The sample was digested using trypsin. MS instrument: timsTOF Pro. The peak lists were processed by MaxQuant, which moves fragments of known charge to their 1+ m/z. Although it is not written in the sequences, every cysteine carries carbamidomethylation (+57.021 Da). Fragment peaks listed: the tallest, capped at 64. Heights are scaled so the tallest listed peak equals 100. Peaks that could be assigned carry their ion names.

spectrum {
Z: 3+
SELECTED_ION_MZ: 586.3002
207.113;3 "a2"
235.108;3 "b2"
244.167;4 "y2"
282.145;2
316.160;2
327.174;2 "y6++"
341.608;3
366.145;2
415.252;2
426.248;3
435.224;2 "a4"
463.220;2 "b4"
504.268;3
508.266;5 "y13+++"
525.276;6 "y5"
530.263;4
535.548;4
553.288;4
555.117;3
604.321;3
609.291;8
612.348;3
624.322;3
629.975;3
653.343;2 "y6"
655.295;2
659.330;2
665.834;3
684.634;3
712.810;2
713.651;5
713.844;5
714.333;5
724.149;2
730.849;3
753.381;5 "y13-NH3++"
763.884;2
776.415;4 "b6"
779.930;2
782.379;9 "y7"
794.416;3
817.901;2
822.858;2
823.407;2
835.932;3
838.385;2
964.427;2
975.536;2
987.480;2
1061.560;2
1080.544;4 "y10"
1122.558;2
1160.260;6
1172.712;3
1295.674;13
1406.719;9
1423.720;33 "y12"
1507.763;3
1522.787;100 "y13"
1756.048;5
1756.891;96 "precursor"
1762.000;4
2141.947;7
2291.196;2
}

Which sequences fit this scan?
SFVEK[hydroxyisobutyryl]VAQEQGSHPK (confidence 0.90)